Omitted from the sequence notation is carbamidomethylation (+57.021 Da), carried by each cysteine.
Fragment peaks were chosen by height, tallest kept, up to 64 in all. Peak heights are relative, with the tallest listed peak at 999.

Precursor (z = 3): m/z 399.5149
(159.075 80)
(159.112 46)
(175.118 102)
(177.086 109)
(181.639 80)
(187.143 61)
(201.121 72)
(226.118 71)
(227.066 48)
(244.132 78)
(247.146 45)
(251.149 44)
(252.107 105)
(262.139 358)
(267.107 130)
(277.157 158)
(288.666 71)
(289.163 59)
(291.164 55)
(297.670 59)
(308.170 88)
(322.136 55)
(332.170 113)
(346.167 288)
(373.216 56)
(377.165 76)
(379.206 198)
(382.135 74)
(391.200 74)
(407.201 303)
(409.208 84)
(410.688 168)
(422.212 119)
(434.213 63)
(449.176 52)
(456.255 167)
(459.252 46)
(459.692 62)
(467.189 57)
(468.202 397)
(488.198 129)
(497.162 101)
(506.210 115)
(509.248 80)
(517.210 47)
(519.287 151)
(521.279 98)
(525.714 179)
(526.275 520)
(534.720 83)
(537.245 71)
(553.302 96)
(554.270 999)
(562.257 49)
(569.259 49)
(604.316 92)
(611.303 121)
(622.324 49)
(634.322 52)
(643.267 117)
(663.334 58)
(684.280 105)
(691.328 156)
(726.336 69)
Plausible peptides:
* RSYFHEDDK, very high
Mods: none
Calculated mass: 1195.5258 Da
Precursor error: -2.4 ppm
Backbone bonds with an ion: 6 of 8
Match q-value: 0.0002
Species: Saccharomyces cerevisiae
Observed mass: 1195.523 Da
Residues whose order the peaks leave open: R1-Y3
Fragment ions: 262.139 y(2) | 267.107 int(HE) | 322.136 y(5)++ | 346.167 b(5)++ | 377.165 y(3) | 379.206 a(3) | 382.135 int(HED) | 407.201 b(3) | 410.688 b(6)++ | 459.692 b(7)-NH3++ | 468.202 b(7)++ | 488.198 y(4)-H2O | 497.162 int(HEDD) | 506.210 y(4) | 525.714 b(8)++ | 526.275 a(4) | 537.245 b(4)-NH3 | 554.270 b(4) | 643.267 y(5) | 663.334 a(5) | 691.328 b(5)

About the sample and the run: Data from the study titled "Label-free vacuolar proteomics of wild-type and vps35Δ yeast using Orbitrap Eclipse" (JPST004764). Sampled organism(s): Saccharomyces cerevisiae. Sample details: strain: BY4741; material: isolated vacuoles; genotype: wild type; time: stationary phase. The protein sample was treated with trypsin for digestion. Spectra from Orbitrap Eclipse, fragmentation method HCD.